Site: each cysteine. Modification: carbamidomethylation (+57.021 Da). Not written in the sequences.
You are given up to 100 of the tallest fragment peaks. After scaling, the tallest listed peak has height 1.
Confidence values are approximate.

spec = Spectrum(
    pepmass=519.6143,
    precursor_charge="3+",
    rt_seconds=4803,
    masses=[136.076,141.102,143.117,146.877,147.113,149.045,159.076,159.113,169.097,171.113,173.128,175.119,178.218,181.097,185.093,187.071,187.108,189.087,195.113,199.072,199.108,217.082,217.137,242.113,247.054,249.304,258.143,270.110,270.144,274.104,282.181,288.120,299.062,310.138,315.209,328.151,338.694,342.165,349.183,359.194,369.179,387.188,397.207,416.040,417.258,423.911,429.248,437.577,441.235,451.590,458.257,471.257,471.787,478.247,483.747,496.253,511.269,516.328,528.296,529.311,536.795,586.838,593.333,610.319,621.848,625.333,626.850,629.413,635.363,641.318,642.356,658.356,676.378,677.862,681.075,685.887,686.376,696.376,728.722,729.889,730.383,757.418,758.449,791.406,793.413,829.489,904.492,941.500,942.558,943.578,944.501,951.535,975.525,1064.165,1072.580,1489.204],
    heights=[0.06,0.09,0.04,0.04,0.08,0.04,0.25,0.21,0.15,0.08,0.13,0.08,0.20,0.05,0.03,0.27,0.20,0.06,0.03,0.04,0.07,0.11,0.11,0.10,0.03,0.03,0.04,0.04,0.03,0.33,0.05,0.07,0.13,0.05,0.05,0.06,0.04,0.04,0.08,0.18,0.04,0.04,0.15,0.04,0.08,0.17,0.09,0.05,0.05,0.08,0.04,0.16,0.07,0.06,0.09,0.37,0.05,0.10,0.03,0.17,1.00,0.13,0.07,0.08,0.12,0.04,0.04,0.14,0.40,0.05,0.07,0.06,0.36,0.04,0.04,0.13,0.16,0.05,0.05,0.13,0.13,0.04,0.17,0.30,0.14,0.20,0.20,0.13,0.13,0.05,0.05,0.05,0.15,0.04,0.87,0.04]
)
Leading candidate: DATPTELAELVNKR (99%)
Modified residues: none | Elemental formula: C66H113N19O24 | Calculated monoisotopic mass: 1555.8206 Da | Share of listed intensity explained: 23% | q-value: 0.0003 | Protein: Vitamin D-binding protein (GC, F6WR51) | Taxon: Macaca mulatta | Specificity: one end was not made by the enzyme | Residues whose order the peaks leave open: D1-A2, T5-E6, N12-K13
Peak annotations: 159.08 a2, 175.12 y1, 187.07 b2, 270.11 b3-H2O, 270.14 int ATP, 288.12 b3, 310.14 int PTE-H2O, 315.21 y5^2, 328.15 int PTE, 417.26 y3, 423.91 y11^3, 441.24 int PTEL, 471.79 y8^2, 516.33 y4, 586.84 y10^2, 626.85 y11-NH3^2, 629.41 y5, 635.36 y11^2, 641.32 int PTELAE, 685.89 y12^2, 758.45 y6, 829.49 y7

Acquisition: Sample: Macaca mulatta. Recorded for this sample: material: depleted plasma; health: cortical injury of primary motor cortex; time: 14 days after injury (before second infusion). The peptides result from digestion with trypsin. Setup: Orbitrap Fusion Lumos, HCD.